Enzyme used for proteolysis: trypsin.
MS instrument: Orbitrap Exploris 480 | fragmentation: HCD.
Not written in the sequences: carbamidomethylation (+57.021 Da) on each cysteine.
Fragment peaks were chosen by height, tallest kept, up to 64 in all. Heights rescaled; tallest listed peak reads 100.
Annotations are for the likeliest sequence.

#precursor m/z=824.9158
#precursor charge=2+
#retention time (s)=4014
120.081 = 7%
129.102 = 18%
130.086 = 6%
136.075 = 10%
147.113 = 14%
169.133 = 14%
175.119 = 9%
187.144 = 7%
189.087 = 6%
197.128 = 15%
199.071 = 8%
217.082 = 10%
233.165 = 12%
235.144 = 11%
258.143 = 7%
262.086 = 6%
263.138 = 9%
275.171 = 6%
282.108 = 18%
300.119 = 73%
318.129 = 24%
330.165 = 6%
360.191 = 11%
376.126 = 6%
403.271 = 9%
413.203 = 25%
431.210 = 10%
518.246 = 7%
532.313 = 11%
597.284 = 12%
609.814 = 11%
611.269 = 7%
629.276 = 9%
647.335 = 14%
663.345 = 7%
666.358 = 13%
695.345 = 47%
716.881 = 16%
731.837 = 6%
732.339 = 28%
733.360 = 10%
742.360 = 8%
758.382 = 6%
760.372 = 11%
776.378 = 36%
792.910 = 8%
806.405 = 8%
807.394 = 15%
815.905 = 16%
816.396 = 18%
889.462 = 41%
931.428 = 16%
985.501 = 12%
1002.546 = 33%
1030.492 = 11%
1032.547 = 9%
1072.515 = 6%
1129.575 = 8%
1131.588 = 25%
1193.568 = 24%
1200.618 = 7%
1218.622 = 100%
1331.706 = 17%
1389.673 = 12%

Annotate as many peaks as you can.
* 147.113 = y1
* 275.171 = y2
* 532.313 = y4
* 647.335 = y5
* 776.378 = y6
* 889.462 = y7
* 1002.546 = y8
* 1131.588 = y9
* 1218.622 = y10
* 609.814 = y10++
* 1331.706 = y11
* 666.358 = y11++
* 716.881 = y12++
* 217.082 = b2
* 318.129 = b3
* 431.210 = b4
* 518.246 = b5
* 760.372 = b7
* 129.102 = y1-H2O
* 130.086 = y1-NH3
* 258.143 = y2-NH3
* 1200.618 = y10-H2O
* 199.071 = b2-H2O
* 300.119 = b3-H2O
* 413.203 = b4-H2O
* 629.276 = b6-H2O
* 742.360 = b7-H2O
* 189.087 = a2
* 815.905 = precursor-H2O++
* 816.396 = precursor-NH3++
* 330.165 = internal-ISE

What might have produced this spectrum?
DTTISELIEDEKQK (very high)

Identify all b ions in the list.
b2, b3, b4, b5 and b7.

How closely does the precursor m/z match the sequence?
Theoretical m/z 824.9174; mass error -2.0 ppm.

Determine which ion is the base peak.
At m/z 1218.622 the ion is y10, which denotes the last 10 residues (SELIEDEKQK), charge 1+.

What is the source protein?
Plasmid pRiA4b Orf3-like domain-containing protein (HMPREF2531_02399, A0A139LFW3, Bacteroides intestinalis), residues 79 to 92 (not unique: other genes encoding it, 4).